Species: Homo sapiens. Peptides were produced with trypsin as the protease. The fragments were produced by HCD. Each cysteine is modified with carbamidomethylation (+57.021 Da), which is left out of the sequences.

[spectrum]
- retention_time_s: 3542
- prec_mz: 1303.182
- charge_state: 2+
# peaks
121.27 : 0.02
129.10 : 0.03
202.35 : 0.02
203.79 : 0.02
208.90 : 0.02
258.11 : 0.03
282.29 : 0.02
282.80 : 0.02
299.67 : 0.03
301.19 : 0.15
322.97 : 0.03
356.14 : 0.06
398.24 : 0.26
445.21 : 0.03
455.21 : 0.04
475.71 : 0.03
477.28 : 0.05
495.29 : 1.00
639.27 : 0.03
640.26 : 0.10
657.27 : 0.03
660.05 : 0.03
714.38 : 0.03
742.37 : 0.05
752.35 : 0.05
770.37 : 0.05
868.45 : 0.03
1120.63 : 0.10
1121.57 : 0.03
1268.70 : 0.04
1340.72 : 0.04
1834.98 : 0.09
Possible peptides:
  QEGLDGGLPEEVLFGNLDLLPPPGK via the M+1 peak (good, 90%)
Mods: none; Molecular formula: C118H186N28O38; Theoretical neutral mass: 2603.3483 Da; Explained intensity: 81%; Order not shown by the fragments: Q1-E2, G3-G7, P9-F14, G15-L20, P23-K25
Annotated peaks: 129.10 y1-H2O | 258.11 b2 | 301.19 y3 | 356.14 internal PEE | 398.24 y4 | 455.21 internal PEEV | 495.29 y5 | 639.27 b7-H2O | 640.26 b7-NH3 | 657.27 b7 | 742.37 a8 | 752.35 b8-H2O | 770.37 b8 | 1120.63 y11 | 1834.98 y17